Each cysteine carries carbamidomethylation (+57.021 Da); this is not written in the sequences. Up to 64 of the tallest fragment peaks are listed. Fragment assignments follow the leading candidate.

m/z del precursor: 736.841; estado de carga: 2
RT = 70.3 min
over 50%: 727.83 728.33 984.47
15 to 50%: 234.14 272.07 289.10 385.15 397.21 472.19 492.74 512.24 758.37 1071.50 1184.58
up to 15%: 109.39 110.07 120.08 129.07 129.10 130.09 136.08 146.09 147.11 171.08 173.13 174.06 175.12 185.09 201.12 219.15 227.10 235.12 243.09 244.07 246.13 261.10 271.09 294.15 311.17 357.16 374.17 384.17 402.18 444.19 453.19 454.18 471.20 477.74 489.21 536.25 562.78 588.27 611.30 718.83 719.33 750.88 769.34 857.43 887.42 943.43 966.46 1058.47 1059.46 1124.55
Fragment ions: 147.11 = y1 | 234.14 = y2 | 397.21 = y3 | 512.24 = y4 | 611.30 = y5 | 758.37 = y6 | 887.42 = y7 | 984.47 = y8 | 492.74 = y8++ | 1071.50 = y9 | 536.25 = y9++ | 1184.58 = y10 | 289.10 = b2 | 402.18 = b3 | 489.21 = b4 | 129.10 = y1-H2O | 130.09 = y1-NH3 | 966.46 = y8-H2O | 271.09 = b2-H2O | 272.07 = b2-NH3 | 384.17 = b3-H2O | 385.15 = b3-NH3 | 471.20 = b4-H2O | 472.19 = b4-NH3 | 943.43 = b8-H2O | 1058.47 = b9-H2O | 261.10 = a2 | 727.83 = precursor-H2O++ | 728.33 = precursor-NH3++ | 173.13 = int(LS-CO) | 185.09 = int(SP) | 201.12 = int(LS) | 227.10 = int(PE) | 374.17 = int(PEF) | 588.27 = int(PEFVD) | 120.08 = immonium F | 136.08 = immonium Y
Proposed sequence: QCLSPEFVDYSK, probability 0.99
PTMs: only the fixed ones
Formula: C65H97N15O22S
Calculated mass: 1471.6653 Da
Matched intensity: 82%
Backbone bonds with an ion: 10 of 11
Organism: Pristionchus pacificus
Order taken from the database: Q1-C2

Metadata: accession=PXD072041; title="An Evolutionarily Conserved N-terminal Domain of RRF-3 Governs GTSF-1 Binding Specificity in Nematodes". Species listed for the study: Caenorhabditis briggsae and Pristionchus pacificus. Sample conditions: material: whole animals (gravid adults); genotype: wild type; treatment: IgG control (rabbit IgG); time: adult; extract: immunoprecipitation. The proteins underwent trypsin digestion. Mass spectrometer: Q Exactive Plus. Fragmentation method: HCD.